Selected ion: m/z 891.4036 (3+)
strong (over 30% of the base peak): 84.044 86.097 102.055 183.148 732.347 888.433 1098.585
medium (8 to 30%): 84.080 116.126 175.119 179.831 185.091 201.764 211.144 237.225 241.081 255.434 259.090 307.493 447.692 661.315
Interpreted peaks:
  84.04 imm(E-H2O)
  86.10 imm(L/I)
  102.06 imm(E)
  175.12 y1
  183.15 int. IP-CO
  185.09 b2-H2O
  211.14 int. IP
  661.32 y5
  732.35 y6
  888.43 y8
  1098.59 y10
Best candidate: TTIPEEEEEEEEEPIGVAVEEER (prob. 60%)

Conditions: The biological source of the sample is Mus musculus. Conditions of this sample: material: neural progenitor cells (CD133+CD24–), lateral ganglionic eminence; genotype: Tet-on H2B-GFP transgenic; treatment: doxycycline pulse at E9.5; time: embryonic day 17.5. Protease: trypsin. Acquisition instrument: Q Exactive.